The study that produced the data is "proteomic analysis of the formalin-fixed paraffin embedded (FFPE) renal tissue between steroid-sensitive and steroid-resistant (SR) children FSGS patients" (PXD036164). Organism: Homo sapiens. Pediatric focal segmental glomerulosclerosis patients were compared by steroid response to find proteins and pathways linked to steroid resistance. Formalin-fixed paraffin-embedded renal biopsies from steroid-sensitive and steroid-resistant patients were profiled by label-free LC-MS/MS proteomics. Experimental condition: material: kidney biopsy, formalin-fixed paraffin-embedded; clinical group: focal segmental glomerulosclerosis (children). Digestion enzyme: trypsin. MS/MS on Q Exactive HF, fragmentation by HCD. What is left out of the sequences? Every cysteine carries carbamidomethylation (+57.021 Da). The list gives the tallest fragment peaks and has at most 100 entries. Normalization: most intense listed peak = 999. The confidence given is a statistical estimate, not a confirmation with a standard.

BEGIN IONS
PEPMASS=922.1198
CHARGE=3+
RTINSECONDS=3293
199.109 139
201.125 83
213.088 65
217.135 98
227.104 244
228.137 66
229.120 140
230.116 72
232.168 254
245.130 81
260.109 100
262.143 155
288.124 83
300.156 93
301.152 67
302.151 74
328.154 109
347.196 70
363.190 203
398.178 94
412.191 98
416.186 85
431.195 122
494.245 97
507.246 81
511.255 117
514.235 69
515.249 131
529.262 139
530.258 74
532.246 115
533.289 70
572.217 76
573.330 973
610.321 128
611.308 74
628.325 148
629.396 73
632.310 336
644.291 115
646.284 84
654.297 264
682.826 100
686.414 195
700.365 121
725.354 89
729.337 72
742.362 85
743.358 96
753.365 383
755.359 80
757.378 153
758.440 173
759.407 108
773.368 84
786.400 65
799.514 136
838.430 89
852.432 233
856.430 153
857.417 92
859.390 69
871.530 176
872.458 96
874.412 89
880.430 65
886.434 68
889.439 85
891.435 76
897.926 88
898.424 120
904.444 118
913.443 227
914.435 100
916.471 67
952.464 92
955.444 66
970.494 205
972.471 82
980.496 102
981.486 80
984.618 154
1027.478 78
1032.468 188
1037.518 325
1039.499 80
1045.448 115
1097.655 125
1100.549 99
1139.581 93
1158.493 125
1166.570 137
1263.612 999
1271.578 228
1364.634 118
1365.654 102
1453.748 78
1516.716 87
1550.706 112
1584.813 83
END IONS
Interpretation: not identified
Observed mass: 2763.338 Da